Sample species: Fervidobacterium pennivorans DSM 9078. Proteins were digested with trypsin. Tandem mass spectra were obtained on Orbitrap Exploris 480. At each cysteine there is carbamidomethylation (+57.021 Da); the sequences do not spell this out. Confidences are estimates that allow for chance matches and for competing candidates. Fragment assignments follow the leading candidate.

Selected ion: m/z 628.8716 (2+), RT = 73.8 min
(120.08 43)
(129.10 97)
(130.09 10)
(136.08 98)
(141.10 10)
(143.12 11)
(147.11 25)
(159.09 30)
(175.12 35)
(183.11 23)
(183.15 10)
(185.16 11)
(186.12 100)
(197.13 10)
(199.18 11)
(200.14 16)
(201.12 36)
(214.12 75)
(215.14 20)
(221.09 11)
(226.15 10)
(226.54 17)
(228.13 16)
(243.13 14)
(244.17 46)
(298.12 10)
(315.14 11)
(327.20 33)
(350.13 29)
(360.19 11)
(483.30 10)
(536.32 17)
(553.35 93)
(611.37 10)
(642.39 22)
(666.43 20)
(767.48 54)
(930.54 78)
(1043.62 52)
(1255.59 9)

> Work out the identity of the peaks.
| m/z | ion |
|---|---|
| 175.12 | y1 |
| 553.35 | y5 |
| 666.43 | y6 |
| 767.48 | y7 |
| 930.54 | y8 |
| 1043.62 | y9 |
| 214.12 | b2 |
| 327.20 | b3 |
| 536.32 | y5-NH3 |
| 186.12 | a2 |
| 197.13 | internal-TI-H2O |
| 215.14 | internal-TI |
| 136.08 | immonium Y |

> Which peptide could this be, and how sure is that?
NVLYTIPPALR - 99%

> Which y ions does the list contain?
y1, y5, y6, y7, y8 and y9.